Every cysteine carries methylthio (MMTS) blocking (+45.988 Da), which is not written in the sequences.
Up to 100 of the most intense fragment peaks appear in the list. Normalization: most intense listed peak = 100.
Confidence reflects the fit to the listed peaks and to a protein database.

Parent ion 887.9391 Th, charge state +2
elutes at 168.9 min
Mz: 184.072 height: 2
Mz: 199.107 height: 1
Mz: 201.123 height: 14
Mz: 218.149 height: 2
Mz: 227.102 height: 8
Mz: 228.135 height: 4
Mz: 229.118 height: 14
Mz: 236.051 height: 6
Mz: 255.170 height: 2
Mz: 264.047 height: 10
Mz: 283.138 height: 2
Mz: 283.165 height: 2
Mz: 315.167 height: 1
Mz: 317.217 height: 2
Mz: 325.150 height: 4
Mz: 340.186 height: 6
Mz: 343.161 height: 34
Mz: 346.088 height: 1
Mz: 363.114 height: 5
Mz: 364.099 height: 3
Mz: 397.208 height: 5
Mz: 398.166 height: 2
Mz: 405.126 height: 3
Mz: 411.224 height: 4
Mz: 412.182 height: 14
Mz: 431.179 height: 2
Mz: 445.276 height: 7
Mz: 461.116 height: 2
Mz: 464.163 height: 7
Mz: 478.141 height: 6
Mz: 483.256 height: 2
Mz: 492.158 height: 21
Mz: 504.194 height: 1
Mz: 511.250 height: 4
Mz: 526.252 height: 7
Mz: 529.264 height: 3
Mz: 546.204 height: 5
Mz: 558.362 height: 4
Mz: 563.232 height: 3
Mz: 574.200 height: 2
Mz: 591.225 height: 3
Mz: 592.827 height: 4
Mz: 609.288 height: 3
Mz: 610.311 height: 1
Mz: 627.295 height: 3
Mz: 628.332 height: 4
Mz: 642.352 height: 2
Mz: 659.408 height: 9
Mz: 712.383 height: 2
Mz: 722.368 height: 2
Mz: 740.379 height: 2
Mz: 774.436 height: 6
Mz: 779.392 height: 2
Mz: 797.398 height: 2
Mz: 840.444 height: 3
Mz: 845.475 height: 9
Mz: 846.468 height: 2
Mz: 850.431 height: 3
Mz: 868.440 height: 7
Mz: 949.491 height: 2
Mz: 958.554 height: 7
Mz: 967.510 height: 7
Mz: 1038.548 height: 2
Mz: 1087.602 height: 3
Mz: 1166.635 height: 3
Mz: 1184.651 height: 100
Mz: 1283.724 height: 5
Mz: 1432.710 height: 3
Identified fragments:
m/z 218.149: y2
m/z 317.217: y3
m/z 445.276: y5
m/z 558.362: y6
m/z 659.408: y7
m/z 774.436: y8
m/z 845.475: y9
m/z 958.554: y10
m/z 1087.602: y11
m/z 1184.651: y12
m/z 592.827: y12++
m/z 1283.724: y13
m/z 1432.710: y14
m/z 229.118: b2
m/z 343.161: b3
m/z 492.158: b4
m/z 591.225: b5
m/z 1166.635: y12-H2O
m/z 325.150: b3-H2O
m/z 574.200: b5-NH3
m/z 201.123: a2
m/z 315.167: a3
m/z 464.163: a4
m/z 563.232: a5
m/z 199.107: internal PE-CO
m/z 227.102: internal PE
m/z 228.135: internal LN
m/z 236.051: internal NC-CO
m/z 264.047: internal NC
m/z 340.186: internal PEI
m/z 363.114: internal NCV
m/z 411.224: internal PEIA
m/z 526.252: internal PEIAD
m/z 627.295: internal PEIADT
Candidate sequences:
  DLNCVPEIADTLGAVAK, probability 99%
Modifications: only the fixed ones; Molecular formula: C75H127N19O26S2; Calculated monoisotopic mass: 1773.8641 Da; Intensity explained: 75%; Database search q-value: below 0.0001; Protein: Protein arginine N-methyltransferase 5 (PRMT5, O14744); Protein's organism: Homo sapiens

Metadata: The sample derives from Homo sapiens. Experimental condition: strain: HEK293T; material: cells (anti-FLAG immunoprecipitate); time: 48 h after transfection; extract: glycine eluate, trypsin digest. Peptides were produced with trypsin as the protease. Recorded with HCD fragmentation (instrument: Q Exactive).